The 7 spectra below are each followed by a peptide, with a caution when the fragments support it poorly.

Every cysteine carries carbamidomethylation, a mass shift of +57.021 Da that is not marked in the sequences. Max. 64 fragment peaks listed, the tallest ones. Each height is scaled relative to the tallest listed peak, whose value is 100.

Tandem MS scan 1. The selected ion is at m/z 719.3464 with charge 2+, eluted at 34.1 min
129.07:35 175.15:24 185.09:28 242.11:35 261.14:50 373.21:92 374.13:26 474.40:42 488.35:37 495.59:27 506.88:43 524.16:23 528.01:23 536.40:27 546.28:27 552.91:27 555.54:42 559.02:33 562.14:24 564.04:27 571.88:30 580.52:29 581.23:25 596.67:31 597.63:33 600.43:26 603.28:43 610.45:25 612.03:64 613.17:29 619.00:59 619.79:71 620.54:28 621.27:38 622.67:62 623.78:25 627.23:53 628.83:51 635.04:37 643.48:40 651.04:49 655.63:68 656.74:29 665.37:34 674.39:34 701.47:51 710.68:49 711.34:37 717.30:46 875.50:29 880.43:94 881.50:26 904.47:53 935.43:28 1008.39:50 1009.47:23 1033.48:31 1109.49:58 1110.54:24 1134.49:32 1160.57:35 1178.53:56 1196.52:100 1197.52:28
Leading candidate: GALSTQYNETPEK
Match confidence: 0.99
Other possibilities: none
Fragment ions:
129.07 35 b2
175.15 24 ?
185.09 28 ?
242.11 35 b3
261.14 50 ?
373.21 92 y3
374.13 26 y3 M+1
474.40 42 ?
488.35 37 ?
495.59 27 ?
506.88 43 ?
524.16 23 ?
528.01 23 ?
536.40 27 ?
546.28 27 y9-H2O 2+
552.91 27 ?
555.54 42 y9 2+
559.02 33 ?
562.14 24 ?
564.04 27 ?
571.88 30 ?
580.52 29 ?
581.23 25 ?
596.67 31 ?
597.63 33 ?
600.43 26 ?
603.28 43 y5
610.45 25 ?
612.03 64 ?
613.17 29 ?
619.00 59 ?
619.79 71 ?
620.54 28 ?
621.27 38 ?
622.67 62 ?
623.78 25 ?
627.23 53 ?
628.83 51 ?
635.04 37 ?
643.48 40 ?
651.04 49 ?
655.63 68 ?
656.74 29 ?
665.37 34 ?
674.39 34 ?
701.47 51 ?
710.68 49 precursor-H2O 2+
711.34 37 ?
717.30 46 y6
875.50 29 ?
880.43 94 y7
881.50 26 y7 M+1
904.47 53 ?
935.43 28 ?
1008.39 50 y8
1009.47 23 y8 M+1
1033.48 31 ?
1109.49 58 y9
1110.54 24 y9 M+1
1134.49 32 ?
1160.57 35 ?
1178.53 56 ?
1196.52 100 y10
1197.52 28 y10 M+1

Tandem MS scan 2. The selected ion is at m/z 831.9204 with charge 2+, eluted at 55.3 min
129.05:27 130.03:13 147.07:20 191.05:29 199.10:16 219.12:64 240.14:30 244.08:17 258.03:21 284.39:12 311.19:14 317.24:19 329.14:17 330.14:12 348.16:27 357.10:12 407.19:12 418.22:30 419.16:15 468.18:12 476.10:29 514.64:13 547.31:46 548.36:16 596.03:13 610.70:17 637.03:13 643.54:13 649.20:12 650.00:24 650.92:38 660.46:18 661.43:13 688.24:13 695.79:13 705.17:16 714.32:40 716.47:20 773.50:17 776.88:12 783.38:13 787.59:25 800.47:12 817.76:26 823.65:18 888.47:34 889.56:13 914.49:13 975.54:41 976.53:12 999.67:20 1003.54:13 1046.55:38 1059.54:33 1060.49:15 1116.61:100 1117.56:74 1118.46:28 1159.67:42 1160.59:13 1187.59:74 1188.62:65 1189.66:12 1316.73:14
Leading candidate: FAEQAGGNDLLETGIK
Match confidence: 0.99
Other possibilities: none
Fragment ions:
129.05 27 y1-H2O
130.03 13 ?
147.07 20 y1
191.05 29 a2
199.10 16 ?
219.12 64 b2
240.14 30 ?
244.08 17 ?
258.03 21 ?
284.39 12 ?
311.19 14 ?
317.24 19 y3
329.14 17 ?
330.14 12 ?
348.16 27 b3
357.10 12 ?
407.19 12 ?
418.22 30 y4
419.16 15 ?
468.18 12 ?
476.10 29 b4
514.64 13 ?
547.31 46 y5
548.36 16 y5 M+1
596.03 13 ?
610.70 17 ?
637.03 13 ?
643.54 13 ?
649.20 12 ?
650.00 24 ?
650.92 38 ?
660.46 18 y6
661.43 13 ?
688.24 13 ?
695.79 13 ?
705.17 16 ?
714.32 40 ?
716.47 20 ?
773.50 17 y7
776.88 12 ?
783.38 13 ?
787.59 25 ?
800.47 12 ?
817.76 26 ?
823.65 18 ?
888.47 34 y8
889.56 13 y8 M+1
914.49 13 ?
975.54 41 ?
976.53 12 ?
999.67 20 ?
1003.54 13 b10
1046.55 38 ?
1059.54 33 y10
1060.49 15 y10 M+1
1116.61 100 y11
1117.56 74 y11 M+1
1118.46 28 ?
1159.67 42 ?
1160.59 13 ?
1187.59 74 y12
1188.62 65 y12 M+1
1189.66 12 ?
1316.73 14 ?

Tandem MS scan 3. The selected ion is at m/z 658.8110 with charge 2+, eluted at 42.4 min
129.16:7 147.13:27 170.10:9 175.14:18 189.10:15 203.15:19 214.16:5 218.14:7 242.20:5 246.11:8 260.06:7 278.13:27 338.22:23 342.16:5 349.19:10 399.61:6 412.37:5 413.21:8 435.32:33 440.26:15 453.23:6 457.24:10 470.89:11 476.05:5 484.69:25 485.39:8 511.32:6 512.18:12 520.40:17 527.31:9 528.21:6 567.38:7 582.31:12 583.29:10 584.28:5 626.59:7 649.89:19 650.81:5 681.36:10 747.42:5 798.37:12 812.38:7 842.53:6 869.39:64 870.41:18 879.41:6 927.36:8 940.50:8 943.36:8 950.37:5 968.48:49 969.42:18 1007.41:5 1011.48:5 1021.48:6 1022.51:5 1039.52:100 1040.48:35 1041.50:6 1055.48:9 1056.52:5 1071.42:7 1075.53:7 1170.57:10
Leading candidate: KDVNPDEAVAMGA
Match confidence: 0.99
Other possibilities: none
Fragment ions:
129.16 7 y2-H2O
147.13 27 y2
170.10 9 ?
175.14 18 ?
189.10 15 ?
203.15 19 ?
214.16 5 ?
218.14 7 ?
242.20 5 ?
246.11 8 ?
260.06 7 y3-H2O
278.13 27 y3
338.22 23 ?
342.16 5 ?
349.19 10 y4
399.61 6 ?
412.37 5 ?
413.21 8 ?
435.32 33 b8 2+
440.26 15 b4-NH3
453.23 6 ?
457.24 10 b4
470.89 11 ?
476.05 5 ?
484.69 25 ?
485.39 8 ?
511.32 6 ?
512.18 12 ?
520.40 17 b10 2+
527.31 9 ?
528.21 6 ?
567.38 7 ?
582.31 12 ?
583.29 10 ?
584.28 5 ?
626.59 7 ?
649.89 19 precursor-H2O 2+
650.81 5 ?
681.36 10 ?
747.42 5 ?
798.37 12 b7
812.38 7 ?
842.53 6 y9-H2O
869.39 64 b8
870.41 18 b8 M+1
879.41 6 ?
927.36 8 ?
940.50 8 a9
943.36 8 ?
950.37 5 b9-H2O
968.48 49 b9
969.42 18 b9 M+1
1007.41 5 ?
1011.48 5 a10
1021.48 6 b10-H2O
1022.51 5 ?
1039.52 100 b10
1040.48 35 b10 M+1
1041.50 6 ?
1055.48 9 y11-H2O
1056.52 5 ?
1071.42 7 ?
1075.53 7 ?
1170.57 10 b11

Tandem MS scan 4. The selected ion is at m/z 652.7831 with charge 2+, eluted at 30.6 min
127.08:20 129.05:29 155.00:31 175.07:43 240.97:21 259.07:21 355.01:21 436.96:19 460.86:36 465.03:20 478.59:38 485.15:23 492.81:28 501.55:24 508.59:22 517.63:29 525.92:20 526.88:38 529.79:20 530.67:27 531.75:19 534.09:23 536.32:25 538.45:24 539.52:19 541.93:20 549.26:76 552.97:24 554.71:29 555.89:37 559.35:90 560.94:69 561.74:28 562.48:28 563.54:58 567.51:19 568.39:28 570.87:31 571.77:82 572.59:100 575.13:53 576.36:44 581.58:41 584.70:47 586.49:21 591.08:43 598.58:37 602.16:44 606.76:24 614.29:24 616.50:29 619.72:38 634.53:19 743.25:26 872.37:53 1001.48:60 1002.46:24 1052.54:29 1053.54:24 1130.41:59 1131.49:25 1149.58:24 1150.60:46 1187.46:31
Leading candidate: unknown

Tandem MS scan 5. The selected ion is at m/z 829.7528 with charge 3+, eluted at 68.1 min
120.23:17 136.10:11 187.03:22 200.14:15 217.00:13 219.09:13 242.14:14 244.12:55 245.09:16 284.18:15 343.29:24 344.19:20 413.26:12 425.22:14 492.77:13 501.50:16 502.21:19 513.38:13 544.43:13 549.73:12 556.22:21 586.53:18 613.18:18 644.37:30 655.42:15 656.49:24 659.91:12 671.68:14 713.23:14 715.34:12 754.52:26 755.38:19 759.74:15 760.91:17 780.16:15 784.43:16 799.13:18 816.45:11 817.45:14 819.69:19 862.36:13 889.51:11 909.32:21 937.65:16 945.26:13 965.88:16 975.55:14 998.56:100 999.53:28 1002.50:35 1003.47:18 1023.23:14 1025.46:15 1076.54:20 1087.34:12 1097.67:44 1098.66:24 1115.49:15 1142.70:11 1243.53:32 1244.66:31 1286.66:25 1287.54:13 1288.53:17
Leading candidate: FAPADEGQEGLQFVN(+0.98)EVVGGVVPK
Match confidence: 0.95
Other possibilities: none
Fragment ions:
120.23 17 ?
136.10 11 ?
187.03 22 ?
200.14 15 ?
217.00 13 ?
219.09 13 b2
242.14 14 ?
244.12 55 y2
245.09 16 ?
284.18 15 ?
343.29 24 y3
344.19 20 ?
413.26 12 ?
425.22 14 ?
492.77 13 ?
501.50 16 ?
502.21 19 b5
513.38 13 ?
544.43 13 ?
549.73 12 ?
556.22 21 y6
586.53 18 ?
613.18 18 b6-H2O or b12-H2O 2+
644.37 30 ?
655.42 15 y7
656.49 24 ?
659.91 12 ?
671.68 14 ?
713.23 14 ?
715.34 12 ?
754.52 26 y8
755.38 19 ?
759.74 15 ?
760.91 17 ?
780.16 15 ?
784.43 16 ?
799.13 18 ?
816.45 11 b8
817.45 14 ?
819.69 19 ?
862.36 13 ?
889.51 11 ?
909.32 21 ?
937.65 16 ?
945.26 13 b9
965.88 16 ?
975.55 14 ?
998.56 100 y10
999.53 28 y10 M+1
1002.50 35 b10
1003.47 18 b10 M+1
1023.23 14 ?
1025.46 15 ?
1076.54 20 ?
1087.34 12 ?
1097.67 44 y11
1098.66 24 y11 M+1
1115.49 15 b11
1142.70 11 ?
1243.53 32 b12
1244.66 31 ?
1286.66 25 ?
1287.54 13 ?
1288.53 17 ?

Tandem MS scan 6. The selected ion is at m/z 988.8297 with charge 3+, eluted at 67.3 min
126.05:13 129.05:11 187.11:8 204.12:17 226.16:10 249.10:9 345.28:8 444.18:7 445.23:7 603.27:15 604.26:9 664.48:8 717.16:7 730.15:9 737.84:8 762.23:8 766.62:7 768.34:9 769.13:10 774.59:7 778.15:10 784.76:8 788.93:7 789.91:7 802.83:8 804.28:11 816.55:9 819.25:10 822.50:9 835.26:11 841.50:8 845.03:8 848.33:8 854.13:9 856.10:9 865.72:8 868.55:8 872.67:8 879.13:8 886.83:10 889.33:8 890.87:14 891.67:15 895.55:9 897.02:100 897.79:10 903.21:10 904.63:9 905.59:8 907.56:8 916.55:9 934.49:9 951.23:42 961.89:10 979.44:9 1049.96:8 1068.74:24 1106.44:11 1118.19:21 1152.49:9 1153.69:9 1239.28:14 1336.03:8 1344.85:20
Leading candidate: YLPNGNAVTNLSLATSE(+14.02)QWTDKQSGQK
Match confidence: 0.30
Other possibilities: YLPNGNAVTNLSLATSEQWTD(+14.02)KQSGQK (confidence 0.05); something unlisted (confidence 0.65)
The fragments leave the site open.
Fragment ions for the first candidate:
126.05 13 ?
129.05 11 ?
187.11 8 ?
204.12 17 ?
226.16 10 ?
249.10 9 a2
345.28 8 ?
444.18 7 ?
445.23 7 ?
603.27 15 y10 2+ or y16 3+
604.26 9 ?
664.48 8 ?
717.16 7 ?
730.15 9 b7
737.84 8 ?
762.23 8 ?
766.62 7 ?
768.34 9 ?
769.13 10 y13 2+
774.59 7 ?
778.15 10 ?
784.76 8 ?
788.93 7 ?
789.91 7 ?
802.83 8 ?
804.28 11 y14 2+
816.55 9 ?
819.25 10 ?
822.50 9 ?
835.26 11 ?
841.50 8 ?
845.03 8 ?
848.33 8 ?
854.13 9 ?
856.10 9 ?
865.72 8 ?
868.55 8 ?
872.67 8 ?
879.13 8 ?
886.83 10 ?
889.33 8 ?
890.87 14 ?
891.67 15 y8
895.55 9 y16-H2O 2+
897.02 100 y25 3+
897.79 10 ?
903.21 10 ?
904.63 9 y16 2+
905.59 8 ?
907.56 8 ?
916.55 9 ?
934.49 9 ?
951.23 42 ?
961.89 10 ?
979.44 9 ?
1049.96 8 ?
1068.74 24 y19 2+
1106.44 11 ?
1118.19 21 y20 2+
1152.49 9 ?
1153.69 9 y21 2+
1239.28 14 y23 2+
1336.03 8 ?
1344.85 20 y25 2+

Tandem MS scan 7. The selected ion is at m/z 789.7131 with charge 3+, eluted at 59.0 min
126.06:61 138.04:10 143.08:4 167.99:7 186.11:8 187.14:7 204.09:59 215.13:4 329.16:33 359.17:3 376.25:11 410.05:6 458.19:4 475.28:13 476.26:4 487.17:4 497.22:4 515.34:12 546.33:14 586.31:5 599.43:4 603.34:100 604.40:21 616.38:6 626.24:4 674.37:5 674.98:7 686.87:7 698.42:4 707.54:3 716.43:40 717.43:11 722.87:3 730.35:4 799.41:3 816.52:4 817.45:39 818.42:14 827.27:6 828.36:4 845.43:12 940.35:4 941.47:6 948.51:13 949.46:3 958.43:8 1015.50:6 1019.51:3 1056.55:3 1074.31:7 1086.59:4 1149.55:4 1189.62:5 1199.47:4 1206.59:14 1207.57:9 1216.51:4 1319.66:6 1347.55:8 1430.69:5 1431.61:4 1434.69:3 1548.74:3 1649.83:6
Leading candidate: no peptide assigned

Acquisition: The digest was prepared with trypsin. The instrument was Orbitrap Fusion, and the fragmentation method was HCD. The fragment scans are low resolution (about ±0.5 m/z).